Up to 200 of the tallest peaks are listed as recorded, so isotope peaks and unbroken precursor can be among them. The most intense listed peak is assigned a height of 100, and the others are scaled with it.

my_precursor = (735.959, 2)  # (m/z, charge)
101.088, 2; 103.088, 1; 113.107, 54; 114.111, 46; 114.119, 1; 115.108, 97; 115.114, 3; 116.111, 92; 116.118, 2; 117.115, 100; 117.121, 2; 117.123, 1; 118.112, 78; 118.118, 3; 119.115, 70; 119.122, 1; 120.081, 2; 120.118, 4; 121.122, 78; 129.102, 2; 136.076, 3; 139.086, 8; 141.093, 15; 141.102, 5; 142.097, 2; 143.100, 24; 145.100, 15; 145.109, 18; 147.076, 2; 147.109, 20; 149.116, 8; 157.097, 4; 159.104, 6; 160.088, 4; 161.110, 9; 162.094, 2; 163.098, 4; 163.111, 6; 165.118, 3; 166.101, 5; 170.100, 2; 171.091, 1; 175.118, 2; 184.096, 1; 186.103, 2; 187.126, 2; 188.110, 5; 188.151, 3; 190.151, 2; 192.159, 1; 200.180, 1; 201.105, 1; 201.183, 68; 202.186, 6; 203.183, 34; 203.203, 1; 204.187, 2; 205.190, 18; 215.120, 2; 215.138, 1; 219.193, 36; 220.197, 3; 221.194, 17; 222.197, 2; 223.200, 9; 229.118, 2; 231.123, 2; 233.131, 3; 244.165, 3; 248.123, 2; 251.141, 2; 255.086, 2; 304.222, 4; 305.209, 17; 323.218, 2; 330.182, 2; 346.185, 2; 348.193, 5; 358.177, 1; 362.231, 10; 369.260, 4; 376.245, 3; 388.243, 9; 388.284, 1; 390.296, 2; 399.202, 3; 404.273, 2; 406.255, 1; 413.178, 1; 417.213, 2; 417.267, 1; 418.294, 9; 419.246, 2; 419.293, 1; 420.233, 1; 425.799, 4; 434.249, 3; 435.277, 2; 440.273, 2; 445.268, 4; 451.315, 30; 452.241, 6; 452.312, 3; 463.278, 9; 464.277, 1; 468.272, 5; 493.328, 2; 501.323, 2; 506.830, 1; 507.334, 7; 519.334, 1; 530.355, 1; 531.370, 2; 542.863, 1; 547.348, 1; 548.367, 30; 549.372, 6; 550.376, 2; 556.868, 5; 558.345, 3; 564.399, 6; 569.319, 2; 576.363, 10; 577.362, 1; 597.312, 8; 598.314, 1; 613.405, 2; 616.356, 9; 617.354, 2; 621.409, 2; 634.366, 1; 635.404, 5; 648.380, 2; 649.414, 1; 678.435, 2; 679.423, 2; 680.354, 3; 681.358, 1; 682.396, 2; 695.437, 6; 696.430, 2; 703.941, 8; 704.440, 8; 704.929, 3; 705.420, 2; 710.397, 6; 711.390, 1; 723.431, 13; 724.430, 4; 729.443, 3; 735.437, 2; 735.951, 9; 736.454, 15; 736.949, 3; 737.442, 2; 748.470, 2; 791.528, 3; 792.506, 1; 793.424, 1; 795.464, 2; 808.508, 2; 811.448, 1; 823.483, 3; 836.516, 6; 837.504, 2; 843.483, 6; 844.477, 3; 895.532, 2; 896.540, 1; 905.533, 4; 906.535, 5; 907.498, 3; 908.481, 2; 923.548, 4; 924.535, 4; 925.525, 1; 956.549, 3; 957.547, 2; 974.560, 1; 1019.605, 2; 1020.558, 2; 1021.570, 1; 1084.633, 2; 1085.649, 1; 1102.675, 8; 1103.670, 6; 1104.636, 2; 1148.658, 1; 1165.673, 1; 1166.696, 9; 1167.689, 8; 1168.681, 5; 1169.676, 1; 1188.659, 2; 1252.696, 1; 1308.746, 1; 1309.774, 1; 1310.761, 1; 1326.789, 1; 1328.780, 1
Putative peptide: [iTRAQ8plex]-GTLFISPK[iTRAQ8plex] (confidence 0.99)
Calculated mass: 1469.9067 Da; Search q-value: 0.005; Protein: Uncharacterized protein (MAE_55890, B0JHJ9); Organism: Microcystis aeruginosa; Observed mass: 1469.903 Da; Order not fixed by the main ion series: none
Annotated peaks:
451.315	y1
548.367	y2
635.404	y3
362.231	b1
463.278	b2
576.363	b3
723.431	b4
836.516	b5
923.548	b6
530.355	y2-18
445.268	b2-18
558.345	b3-18
705.420	b4-18
905.533	b6-18
435.277	a2
695.437	a4
735.951	precursor^2+
305.209	tag ion
113.107	tag reporter
114.111	tag reporter
114.119	tag reporter
115.108	tag reporter
115.114	tag reporter
116.111	tag reporter
116.118	tag reporter
117.115	tag reporter
117.121	tag reporter
118.112	tag reporter
118.118	tag reporter
119.115	tag reporter
119.122	tag reporter
120.118	tag reporter
121.122	tag reporter
464.277	b2 iso1
549.372	y2 iso1
550.376	y2 iso2
577.362	b3 iso1
724.430	b4 iso1
736.454	precursor^2+ iso1
736.949	precursor^2+ iso2
906.535	b6-18 iso1

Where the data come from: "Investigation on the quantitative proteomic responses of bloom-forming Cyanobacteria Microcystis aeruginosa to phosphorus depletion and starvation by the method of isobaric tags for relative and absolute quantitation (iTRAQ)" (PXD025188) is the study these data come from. Sample species: Microcystis aeruginosa. Conditions of this sample: strain: FACHB-905; material: cells; medium: BG-11 with varied phosphorus; time: 7 days; mixed conditions: phosphorus 5.4 mg/L (2 replicates), 0.054 mg/L (3 replicates), 0 mg/L (3 replicates); fraction: SCX fraction 7. Digested with trypsin. Instrument = Q Exactive HF; fragmentation = HCD.